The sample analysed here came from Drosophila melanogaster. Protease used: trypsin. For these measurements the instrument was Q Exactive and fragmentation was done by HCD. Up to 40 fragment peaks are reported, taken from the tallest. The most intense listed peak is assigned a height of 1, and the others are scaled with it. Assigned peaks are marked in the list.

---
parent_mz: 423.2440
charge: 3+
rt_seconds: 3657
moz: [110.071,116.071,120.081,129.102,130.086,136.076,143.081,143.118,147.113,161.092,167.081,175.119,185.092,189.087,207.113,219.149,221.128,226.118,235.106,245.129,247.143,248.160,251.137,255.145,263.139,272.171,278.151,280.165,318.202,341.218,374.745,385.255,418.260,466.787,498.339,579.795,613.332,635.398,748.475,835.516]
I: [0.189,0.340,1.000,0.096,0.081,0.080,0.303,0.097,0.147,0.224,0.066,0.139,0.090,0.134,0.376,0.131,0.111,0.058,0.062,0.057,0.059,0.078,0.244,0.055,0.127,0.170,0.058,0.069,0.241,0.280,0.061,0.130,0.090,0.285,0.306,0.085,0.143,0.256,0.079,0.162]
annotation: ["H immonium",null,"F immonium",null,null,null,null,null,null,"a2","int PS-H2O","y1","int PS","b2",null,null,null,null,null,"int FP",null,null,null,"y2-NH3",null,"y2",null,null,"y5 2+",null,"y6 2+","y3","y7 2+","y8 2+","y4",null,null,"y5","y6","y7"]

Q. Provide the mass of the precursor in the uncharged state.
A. 1266.710 Da, from (m/z − 1.00728) × 3.

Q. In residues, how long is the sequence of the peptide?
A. Number of residues: 11.

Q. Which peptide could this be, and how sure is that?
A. STFPSLHLIPR (0.99)